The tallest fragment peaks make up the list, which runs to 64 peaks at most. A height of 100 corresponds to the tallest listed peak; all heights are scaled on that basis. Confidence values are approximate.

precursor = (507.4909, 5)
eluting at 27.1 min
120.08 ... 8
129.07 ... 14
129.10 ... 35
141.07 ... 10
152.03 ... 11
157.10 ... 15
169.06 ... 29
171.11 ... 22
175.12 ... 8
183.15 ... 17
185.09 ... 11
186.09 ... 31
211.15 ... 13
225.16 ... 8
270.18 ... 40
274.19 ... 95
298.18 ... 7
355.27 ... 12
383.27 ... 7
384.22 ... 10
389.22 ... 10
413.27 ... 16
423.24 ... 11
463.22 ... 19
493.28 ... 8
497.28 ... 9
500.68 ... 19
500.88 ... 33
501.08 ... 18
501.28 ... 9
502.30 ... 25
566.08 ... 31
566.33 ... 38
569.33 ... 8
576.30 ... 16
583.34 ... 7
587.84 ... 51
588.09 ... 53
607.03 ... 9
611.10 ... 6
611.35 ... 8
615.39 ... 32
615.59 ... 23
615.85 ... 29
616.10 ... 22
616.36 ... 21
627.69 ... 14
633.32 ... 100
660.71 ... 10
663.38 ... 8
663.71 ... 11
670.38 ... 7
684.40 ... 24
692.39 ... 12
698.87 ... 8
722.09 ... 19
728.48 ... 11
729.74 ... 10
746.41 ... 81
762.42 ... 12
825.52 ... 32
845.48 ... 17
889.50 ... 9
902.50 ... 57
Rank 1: GQSPLAVKDRLDNGEKPLLLDVR
Confidence: confident
Mods: none
Calculated monoisotopic mass: 2532.4024 Da
Mass error: +6.2 ppm
Matched intensity: 27%
Bonds covered: 13 of 22
Precursor neutral mass: 2532.418 Da
Stretches of unproven order: G1-Q2, S3-P4, K8-L11, D12-K16
Peak identities:
- 169.06: b2-17
- 175.12: y1
- 186.09: b2
- 274.19: y2
- 298.18: internal-SPL
- 389.22: y3
- 413.27: y7^2+
- 502.30: y4
- 583.34: b11^2+
- 615.39: y5
- 627.69: y16^3+
- 660.71: y17^3+
- 684.40: y18^3+
- 722.09: y19^3+
- 728.48: y6
- 825.52: y7

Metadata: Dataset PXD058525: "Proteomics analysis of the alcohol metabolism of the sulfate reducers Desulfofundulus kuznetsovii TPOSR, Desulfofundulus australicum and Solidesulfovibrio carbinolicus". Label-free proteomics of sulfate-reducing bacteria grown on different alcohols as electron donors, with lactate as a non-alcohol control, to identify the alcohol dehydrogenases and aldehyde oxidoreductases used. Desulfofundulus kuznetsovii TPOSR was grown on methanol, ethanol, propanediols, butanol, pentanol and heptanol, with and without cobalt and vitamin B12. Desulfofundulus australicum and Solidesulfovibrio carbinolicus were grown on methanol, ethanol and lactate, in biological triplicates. Recorded for this sample: material: cells; genotype: wild type; treatment: electron donor: methanol; dose: 20 mM; medium: sulfate basal medium with cobalt and vitamin B12; time: mid-exponential phase. Protease: trypsin. Run on Orbitrap Exploris 480, fragmented with HCD.